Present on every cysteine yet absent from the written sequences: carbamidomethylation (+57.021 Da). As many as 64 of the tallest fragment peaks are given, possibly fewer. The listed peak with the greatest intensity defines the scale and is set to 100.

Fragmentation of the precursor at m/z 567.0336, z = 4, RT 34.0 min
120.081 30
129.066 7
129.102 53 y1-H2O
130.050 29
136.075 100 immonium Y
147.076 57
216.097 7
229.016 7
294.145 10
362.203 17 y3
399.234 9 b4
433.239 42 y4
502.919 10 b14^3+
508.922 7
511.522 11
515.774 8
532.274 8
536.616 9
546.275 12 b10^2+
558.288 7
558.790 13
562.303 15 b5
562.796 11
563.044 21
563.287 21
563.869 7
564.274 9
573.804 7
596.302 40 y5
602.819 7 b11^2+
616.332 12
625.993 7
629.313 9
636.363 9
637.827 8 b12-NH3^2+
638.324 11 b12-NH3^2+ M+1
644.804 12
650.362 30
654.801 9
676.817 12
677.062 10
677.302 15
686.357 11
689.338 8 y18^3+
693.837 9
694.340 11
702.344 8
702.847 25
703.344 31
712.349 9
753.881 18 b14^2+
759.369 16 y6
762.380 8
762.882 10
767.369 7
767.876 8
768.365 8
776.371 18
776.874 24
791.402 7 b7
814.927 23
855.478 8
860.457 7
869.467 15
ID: KAQAYQTGKDISTNYYASQK
Conf.: 99%
Close rivals: -
Mods: none; Molecular formula: C99H153N27O34; Matched intensity: 37%; Cleavages seen: 10 of 19; Protein match: Endoplasmin (HSP90B1, P14625); Taxon: Homo sapiens; Precursor neutral mass: 2264.105 Da; Residues whose order the peaks leave open: K1-A2, Q3-A4, Q6-T7, G8-D10, S12-N14, S18-K20

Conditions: Taxonomy: Homo sapiens. Sample details: material: frontal cortex; clinical group: Alzheimer's disease. Protein cleavage by Lys-N. Data were collected with HCD fragmentation on Orbitrap Eclipse.